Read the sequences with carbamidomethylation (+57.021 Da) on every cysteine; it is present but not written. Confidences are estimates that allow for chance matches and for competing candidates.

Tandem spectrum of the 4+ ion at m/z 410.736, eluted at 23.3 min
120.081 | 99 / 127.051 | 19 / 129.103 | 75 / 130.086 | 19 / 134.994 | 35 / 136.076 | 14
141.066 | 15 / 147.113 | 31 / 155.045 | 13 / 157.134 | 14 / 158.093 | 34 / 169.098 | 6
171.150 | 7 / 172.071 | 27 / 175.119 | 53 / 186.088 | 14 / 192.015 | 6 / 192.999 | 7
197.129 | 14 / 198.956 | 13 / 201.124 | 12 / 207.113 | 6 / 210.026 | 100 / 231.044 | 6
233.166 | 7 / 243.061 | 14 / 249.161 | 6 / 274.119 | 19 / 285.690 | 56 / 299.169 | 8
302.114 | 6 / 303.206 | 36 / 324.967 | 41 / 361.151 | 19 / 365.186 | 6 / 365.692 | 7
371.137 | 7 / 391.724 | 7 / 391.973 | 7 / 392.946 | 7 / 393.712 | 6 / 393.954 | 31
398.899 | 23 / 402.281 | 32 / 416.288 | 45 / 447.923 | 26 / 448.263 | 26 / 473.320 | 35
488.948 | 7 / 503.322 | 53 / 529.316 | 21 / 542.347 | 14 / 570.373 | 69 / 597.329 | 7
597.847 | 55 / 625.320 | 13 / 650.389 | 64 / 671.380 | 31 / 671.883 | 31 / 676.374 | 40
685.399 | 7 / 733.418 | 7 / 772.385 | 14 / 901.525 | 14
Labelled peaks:
mz,ion
120.081,immonium F
158.093,a2
175.119,y1
186.088,b2
285.690,y5(2+)
299.169,b3
398.899,y10(3+)
402.281,y3
447.923,y11(3+)
473.320,y4
529.316,y9(2+)
570.373,y5
597.847,y10(2+)
671.380,y11(2+)
671.883,y11(2+) isotope
901.525,y8
First choice: NALFHRPSFPAVKR (prob. 99%)
Mods: none | Calculated monoisotopic mass: 1638.9107 Da | Bond coverage: 9 of 13 | From protein: MKI67 FHA domain-interacting nucleolar phosphoprotein (Nifk, Q91VE6) | Protein positions: 137-150 | Residues whose order the peaks leave open: N1-A2, P7-F9, V12-K13

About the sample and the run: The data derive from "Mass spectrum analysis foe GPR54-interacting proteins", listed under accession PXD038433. The sample was prepared from Mus musculus. Conditions of this sample: strain: RAW264.7; material: macrophage cell line whole-cell lysate; time: 20 minutes; extract: anti-Gpr54 immunoprecipitation, on-bead tryptic digest. The protease here was trypsin. How were the spectra acquired? On Q Exactive, using HCD.